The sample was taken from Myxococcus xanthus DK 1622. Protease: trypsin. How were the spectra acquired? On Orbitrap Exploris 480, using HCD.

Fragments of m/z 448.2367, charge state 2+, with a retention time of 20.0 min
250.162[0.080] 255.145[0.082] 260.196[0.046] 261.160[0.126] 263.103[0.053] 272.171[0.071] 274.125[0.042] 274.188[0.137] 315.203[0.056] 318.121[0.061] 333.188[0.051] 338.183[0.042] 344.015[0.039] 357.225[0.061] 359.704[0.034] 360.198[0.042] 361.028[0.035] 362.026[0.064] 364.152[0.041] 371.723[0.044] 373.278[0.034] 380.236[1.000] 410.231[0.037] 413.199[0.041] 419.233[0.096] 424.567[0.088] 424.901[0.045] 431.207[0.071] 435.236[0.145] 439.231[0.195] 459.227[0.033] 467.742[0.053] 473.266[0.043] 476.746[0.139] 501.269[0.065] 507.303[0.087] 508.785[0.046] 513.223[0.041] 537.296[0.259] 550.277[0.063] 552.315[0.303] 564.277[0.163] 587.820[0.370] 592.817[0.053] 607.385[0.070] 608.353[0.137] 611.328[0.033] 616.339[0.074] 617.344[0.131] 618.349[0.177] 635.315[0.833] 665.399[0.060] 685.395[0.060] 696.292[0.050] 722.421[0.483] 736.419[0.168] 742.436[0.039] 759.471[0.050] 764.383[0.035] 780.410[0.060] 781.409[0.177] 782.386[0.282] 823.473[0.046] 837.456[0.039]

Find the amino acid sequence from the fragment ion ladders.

The precursor at m/z 448.2367, charge 2+, has a neutral mass of 894.459 Da.

y series | from C-terminus | start H2O + H+ (19.018):
y2 272.171: +253.153 = maybe P + R; order not shown
y3 435.236: +163.065 = Y
y4 564.277: +129.041 = E
y5 635.315: +71.038 = A
y6 782.386: +147.071 = F
Delta mass, final y ion to intact peptide (MH+): 113.08 = L/I

The steps fix LFAEY(253.153 Da), where a mass stands for residues that they leave open. Leu and Ile weigh the same, so both are written L.

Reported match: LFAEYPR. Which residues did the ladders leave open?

253.153 = PR (calculated 253.154)
The whole peptide comes to 894.460 Da, against 894.459 measured.

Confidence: almost certain, 98%
What each peak is:
255.145	y2-17
261.160	b2
272.171	y2
364.152	int. AEY
435.236	y3
439.231	precursor-18^2+
564.277	y4
635.315	y5
782.386	y6